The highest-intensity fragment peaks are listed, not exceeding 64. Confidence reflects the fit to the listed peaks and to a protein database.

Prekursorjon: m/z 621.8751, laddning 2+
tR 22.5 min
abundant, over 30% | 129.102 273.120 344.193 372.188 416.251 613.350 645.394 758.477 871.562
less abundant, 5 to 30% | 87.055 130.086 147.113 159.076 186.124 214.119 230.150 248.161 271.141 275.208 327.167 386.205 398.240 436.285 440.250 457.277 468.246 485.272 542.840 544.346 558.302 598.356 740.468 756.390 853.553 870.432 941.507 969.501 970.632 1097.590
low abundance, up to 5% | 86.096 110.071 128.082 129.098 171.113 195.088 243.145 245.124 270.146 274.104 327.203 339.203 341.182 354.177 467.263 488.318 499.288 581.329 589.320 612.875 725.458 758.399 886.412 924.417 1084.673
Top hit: TGNVLITKPATK
Match confidence: confident
Modified residues: none
Formula: C55H99N15O17
Calculated mass: 1241.7343 Da
Mass error: +1.1 ppm
Bonds covered: 9 of 11
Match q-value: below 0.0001
Order not shown by the fragments: T1-G2, P9-A10
Labelled peaks:
imm L/I 86.096
imm N 87.055
y1-H2O 129.102
y1-NH3 130.086
y1 147.113
b2 159.076
internal NV-CO 186.124
internal NV 214.119
y2-H2O 230.150
a3 245.124
y2 248.161
internal PAT 270.146
internal GNV 271.141
b3 273.120
internal NVL 327.203
a4 344.193
b4-H2O 354.177
b4 372.188
y4-H2O 398.240
y4 416.251
y8++ 436.285
a5 457.277
b5-H2O 467.263
b5-NH3 468.246
b5 485.272
y10++ 542.840
y5 544.346
b6-NH3 581.329
b6 598.356
precursor-H2O++ 612.875
y6 645.394
y7-H2O 740.468
y7 758.477
y8-H2O 853.553
y8 871.562
y9 970.632
y10 1084.673

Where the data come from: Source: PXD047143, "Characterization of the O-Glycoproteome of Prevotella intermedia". Origin (species): Prevotella intermedia ATCC 25611 = DSM 20706. Sample conditions: strain: ATCC 25611. Protease for the digest: trypsin. Run on Orbitrap Fusion Lumos.